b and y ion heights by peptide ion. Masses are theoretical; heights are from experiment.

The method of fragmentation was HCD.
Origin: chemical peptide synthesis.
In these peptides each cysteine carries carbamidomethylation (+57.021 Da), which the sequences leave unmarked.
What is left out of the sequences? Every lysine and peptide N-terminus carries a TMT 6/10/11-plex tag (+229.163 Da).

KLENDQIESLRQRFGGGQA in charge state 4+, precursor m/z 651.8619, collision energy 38
218.114 30 y2
294.218 280 b1++
350.760 170 b2++
415.281 290 b3++
472.302 150 b4++
488.757 30 y9++
529.816 999 b5++
536.246 30 y6
545.299 50 y10++
587.428 60 b1
588.815 460 y11++
593.845 839 b6++
595.681 100 b11+++
638.367 70 b12+++
650.387 330 b7++
653.337 40 y12++
692.347 40 y7
709.879 50 y13++
714.909 290 b8++
758.425 100 b9++
773.908 390 y14++
777.438 30 b16+++
796.445 120 b17+++
820.406 100 y8
831.421 50 y15++
888.443 110 y16++
952.964 50 y17++
1009.506 110 y18++
1186.683 30 b6

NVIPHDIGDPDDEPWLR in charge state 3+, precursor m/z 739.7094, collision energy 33
175.119 80 y1
288.203 10 y2
344.213 50 b1
395.742 210 b5++
443.282 370 b2
453.256 819 b6++
509.798 110 b7++
514.246 50 y8++
538.309 80 b8++
556.366 999 b3
571.335 220 y4
595.822 440 b9++
653.418 40 b4
700.378 230 y5
701.862 20 b11++
759.375 60 b12++
782.855 20 y13++
790.477 40 b5
815.405 140 y6
823.897 30 b13++
831.381 30 y14++
872.423 10 b14++
905.504 30 b6
930.432 40 y7
1027.484 749 y8
1142.511 50 y9
1190.637 30 b9
1199.533 200 y10
1312.617 100 y11
1427.644 90 y12
1564.703 10 y13

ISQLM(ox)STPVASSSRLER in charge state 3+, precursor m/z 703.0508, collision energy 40
175.119 599 y1
287.177 20 y4++
304.162 40 y2
330.693 30 y5++
343.254 350 b1
374.209 50 y6++
417.246 80 y3
417.725 30 y7++
430.286 240 b2
502.778 20 y9++
551.304 619 y10++
558.345 999 b3
645.344 120 y12++
671.429 769 b4
747.411 40 y6
775.404 30 y14++
834.443 100 y7
882.949 10 y16++
902.495 20 b15++
905.496 170 b6
967.017 20 b16++
1004.548 50 y9
1006.544 40 b7
1101.601 240 y10
1103.597 20 b8
1202.665 40 b9
1289.681 30 y12

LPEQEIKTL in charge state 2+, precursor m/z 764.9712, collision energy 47
132.102 10 y1
343.254 999 b1
440.307 40 b2
569.350 130 b3
590.407 410 y3
697.408 130 b4
703.492 180 y4
826.451 210 b5
832.534 80 y5
939.535 30 b6
960.593 60 y6
1089.635 30 y7
1186.688 100 y8

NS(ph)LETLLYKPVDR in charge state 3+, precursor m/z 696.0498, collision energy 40
175.119 999 y1
195.111 20 y3++
290.146 70 y2
344.213 280 b1
389.214 10 y3
422.266 70 y5++
486.267 390 y4
503.798 100 y6++
511.211 30 b2
560.340 120 y7++
616.882 70 y8++
624.296 10 b3
667.406 120 y9++
731.927 50 y10++
753.338 50 b4
788.469 90 y11++
800.941 20 b9++
843.525 90 y5
899.002 40 b11++
956.515 20 b12++
1006.588 130 y6
1119.672 100 y7
1232.756 30 y8
1333.804 30 y9
1462.847 20 y10

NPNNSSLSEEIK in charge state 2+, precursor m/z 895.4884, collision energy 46
344.213 999 b1
376.276 579 y1
441.266 120 b2
489.360 240 y2
555.309 130 b3
618.402 120 y3
669.352 140 b4
747.445 50 y4
756.384 90 b5
834.477 100 y5
843.416 80 b6
947.561 30 y6
1034.593 20 y7
1043.532 10 b8

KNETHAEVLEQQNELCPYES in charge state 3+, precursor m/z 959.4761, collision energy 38
106.050 20 y1
235.092 30 y2
398.156 60 y3
415.760 30 b3++
466.284 40 b4++
495.209 210 y4
534.814 240 b5++
570.332 240 b6++
587.428 60 b1
634.854 999 b7++
655.239 50 y5
684.388 709 b8++
701.471 30 b2
740.930 380 b9++
805.451 360 b10++
830.514 70 b3
869.480 210 b11++
931.561 50 b4
933.510 70 b12++
990.531 80 b13++
1055.052 100 b14++
1068.620 60 b5
1111.594 30 b15++
1139.657 40 b6
1268.700 70 b7
1367.768 40 b8
1480.852 20 b9
1609.895 20 b10

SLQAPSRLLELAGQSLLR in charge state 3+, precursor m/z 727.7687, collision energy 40
175.119 999 y1
288.203 80 y2
317.202 350 b1
401.287 70 y3
430.286 240 b2
485.288 290 b7++
488.319 110 y4
541.830 40 b8++
550.327 30 y10++
558.345 679 b3
598.372 90 b9++
616.378 50 y5
629.382 969 b4
662.893 599 b10++
673.399 350 y6
684.920 40 y12++
719.435 430 b11++
726.435 30 b5
728.436 859 y13++
744.436 490 y7
754.954 370 b12++
776.962 170 y14++
783.464 400 b13++
812.481 240 y15++
813.467 120 b6
847.494 410 b14++
857.520 589 y8
876.510 210 y16++
891.010 460 b15++
933.052 190 y17++
947.552 100 b16++
969.568 50 b7
986.563 509 y9
1004.094 210 b17++
1082.652 30 b8
1099.647 420 y10
1212.731 350 y11
1324.779 60 b10
1437.863 20 b11
1508.900 20 b12

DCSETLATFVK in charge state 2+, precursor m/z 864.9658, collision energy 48
345.197 999 b1
376.276 669 y1
475.344 220 y2
505.228 440 b2
592.260 400 b3
622.413 110 y3
721.302 919 b4
723.460 100 y4
794.497 60 y5
822.350 759 b5
935.434 290 b6
1006.471 220 b7
1107.519 50 b8

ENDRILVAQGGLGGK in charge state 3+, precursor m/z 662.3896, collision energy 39
359.213 160 b1
372.696 350 b4++
376.276 300 y1
429.238 130 b5++
433.297 290 y2
473.256 120 b2
485.780 240 b6++
490.319 999 y3
535.314 240 b7++
570.832 170 b8++
588.283 460 b3
603.403 160 y4
634.862 210 b9++
660.424 270 y5
663.372 200 b10++
691.883 350 b11++
699.443 350 y12++
717.446 659 y6
744.384 60 b4
748.425 90 b12++
776.936 40 b13++
805.447 50 b14++
813.978 110 y14++
845.504 160 y7
916.541 539 y8
970.552 70 b6
1015.610 90 y9
1128.694 30 y10
1140.657 70 b8
1241.778 50 y11